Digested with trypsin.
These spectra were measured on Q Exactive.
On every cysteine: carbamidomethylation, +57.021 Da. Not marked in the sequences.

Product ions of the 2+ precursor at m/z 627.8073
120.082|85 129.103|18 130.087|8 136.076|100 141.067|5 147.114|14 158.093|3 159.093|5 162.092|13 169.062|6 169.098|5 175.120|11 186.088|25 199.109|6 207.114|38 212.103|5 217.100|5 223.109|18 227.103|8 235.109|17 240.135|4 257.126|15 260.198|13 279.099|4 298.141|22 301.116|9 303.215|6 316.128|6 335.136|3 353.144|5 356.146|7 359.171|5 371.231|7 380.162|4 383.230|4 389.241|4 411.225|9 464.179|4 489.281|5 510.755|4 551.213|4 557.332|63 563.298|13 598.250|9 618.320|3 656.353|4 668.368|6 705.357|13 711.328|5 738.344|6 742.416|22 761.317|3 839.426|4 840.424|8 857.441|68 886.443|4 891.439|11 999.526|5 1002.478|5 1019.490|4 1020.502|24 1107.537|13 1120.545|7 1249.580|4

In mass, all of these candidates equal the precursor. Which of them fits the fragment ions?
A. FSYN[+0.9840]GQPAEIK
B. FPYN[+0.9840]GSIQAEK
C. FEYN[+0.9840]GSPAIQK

Answer: A, FSYN[+0.9840]GQPAEIK. The matched b and y ions number 10 for A, 2 for B and 2 for C.

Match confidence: 0.99
Marked peaks: {"120.08": "imm. F", "129.10": "y1-18", "130.09": "y1-17", "136.08": "imm. Y", "147.11": "y1", "158.09": "int(GQ-28)", "169.10": "int(PA)", "186.09": "int(GQ)", "207.11": "a2", "217.10": "b2-18", "235.11": "b2", "260.20": "y2", "279.10": "int(YN[+0.9840])", "298.14": "int(PAE)", "301.12": "int(N[+0.9840]GQ)", "371.23": "y3-18", "380.16": "b3-18", "389.24": "y3", "411.23": "int(PAEI)", "464.18": "int(YN[+0.9840]GQ)", "510.76": "y9^2", "557.33": "y5", "668.37": "y6-17", "742.42": "y7", "839.43": "y8-18", "857.44": "y8", "1020.50": "y9", "1107.54": "y10"}